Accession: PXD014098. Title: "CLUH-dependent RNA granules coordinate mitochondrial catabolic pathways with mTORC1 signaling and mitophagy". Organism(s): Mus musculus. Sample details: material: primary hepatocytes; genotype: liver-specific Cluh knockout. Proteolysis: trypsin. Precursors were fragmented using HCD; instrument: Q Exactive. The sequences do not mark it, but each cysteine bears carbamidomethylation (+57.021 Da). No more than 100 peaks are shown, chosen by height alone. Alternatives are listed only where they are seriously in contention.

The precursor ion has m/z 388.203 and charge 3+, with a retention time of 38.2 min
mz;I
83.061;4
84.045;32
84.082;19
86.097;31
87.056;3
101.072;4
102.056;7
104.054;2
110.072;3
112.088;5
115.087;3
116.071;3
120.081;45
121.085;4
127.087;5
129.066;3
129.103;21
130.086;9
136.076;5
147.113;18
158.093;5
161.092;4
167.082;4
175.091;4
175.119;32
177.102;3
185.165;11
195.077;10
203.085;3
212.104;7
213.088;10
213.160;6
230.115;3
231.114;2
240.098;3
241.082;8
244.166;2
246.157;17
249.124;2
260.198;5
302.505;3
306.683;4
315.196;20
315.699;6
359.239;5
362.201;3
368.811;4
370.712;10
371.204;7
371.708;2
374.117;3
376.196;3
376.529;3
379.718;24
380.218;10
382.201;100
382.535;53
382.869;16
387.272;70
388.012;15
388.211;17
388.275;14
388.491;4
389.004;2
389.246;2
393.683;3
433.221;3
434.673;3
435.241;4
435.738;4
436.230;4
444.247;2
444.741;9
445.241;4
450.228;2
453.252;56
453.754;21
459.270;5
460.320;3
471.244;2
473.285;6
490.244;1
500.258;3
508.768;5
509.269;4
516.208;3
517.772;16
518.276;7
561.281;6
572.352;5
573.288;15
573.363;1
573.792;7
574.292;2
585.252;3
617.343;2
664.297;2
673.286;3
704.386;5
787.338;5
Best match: QEFERNLAR, 99%
Bonds covered: 8 of 8 | Protein: Nucleolar transcription factor 1 (Ubtf, P25976) | Protein positions: 170-178 | Organism: Mus musculus
Peak identities:
84.045 → E-H2O immonium
86.097 → L/I immonium
87.056 → N immonium
101.072 → a1
102.056 → E immonium
112.088 → R-NH3 immonium
120.081 → F immonium
121.085 → F immonium isotope
158.093 → y1-NH3
175.119 → y1
230.115 → a2
240.098 → b2-H2O
241.082 → b2-NH3
246.157 → y2
302.505 → y7³⁺
306.683 → y5-NH3²⁺
315.196 → y5²⁺
315.699 → y5²⁺ isotope
359.239 → y3
370.712 → y6-H2O²⁺
371.204 → y6-NH3²⁺
371.708 → y6-NH3²⁺ isotope
379.718 → y6²⁺
380.218 → y6²⁺ isotope
382.201 → precursor-H2O³⁺
382.535 → precursor-H2O³⁺ isotope
382.869 → precursor-H2O³⁺ 2nd isotope
393.683 → b6-H2O²⁺
433.221 → internal FER
444.247 → y7-H2O²⁺
444.741 → y7-NH3²⁺
445.241 → y7-NH3²⁺ isotope
450.228 → b7-H2O²⁺
453.252 → y7²⁺
453.754 → y7²⁺ isotope
473.285 → y4
508.768 → y8-H2O²⁺
509.269 → y8-H2O²⁺ isotope
516.208 → b4-H2O
517.772 → y8²⁺
518.276 → y8²⁺ isotope
787.338 → b6-NH3